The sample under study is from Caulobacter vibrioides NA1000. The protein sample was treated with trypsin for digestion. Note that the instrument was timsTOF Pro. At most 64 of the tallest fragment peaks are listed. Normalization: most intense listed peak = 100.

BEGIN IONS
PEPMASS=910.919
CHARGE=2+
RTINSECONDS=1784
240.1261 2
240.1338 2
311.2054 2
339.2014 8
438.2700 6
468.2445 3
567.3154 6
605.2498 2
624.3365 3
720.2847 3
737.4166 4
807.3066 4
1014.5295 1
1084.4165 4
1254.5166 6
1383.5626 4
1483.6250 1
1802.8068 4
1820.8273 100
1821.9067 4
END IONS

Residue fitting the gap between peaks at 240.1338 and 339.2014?
Here the gap is 99.0676, a match for valine (V) with its residue mass of 99.0684.

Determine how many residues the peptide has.
Length: 17 residues.

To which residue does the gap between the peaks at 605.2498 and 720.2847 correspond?
The distance between the peaks is 115.0349, which fits the residue mass of aspartate (D), 115.0269.

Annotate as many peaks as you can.
b3	240.13
a4	311.21
b4	339.20
b5	438.27
b6	567.32
y5	605.25
b7	624.34
y6	720.28
b8	737.42
y7	807.31
b10	1014.53
y9	1084.42
y11	1254.52
y12	1383.56
parent	1820.83

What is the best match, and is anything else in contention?
PAAVVEGLNYSDGDEER (high, 99%)

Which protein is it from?
Glucosyltransferase (CCNA_00501, A0A0H3C602), residues 527 to 543.

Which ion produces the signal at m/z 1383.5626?
m/z 1383.5626 is identified as y12, representing the last 12 residues (EGLNYSDGDEER), charge 1+.

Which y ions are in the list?
y5, y6, y7, y9, y11 and y12.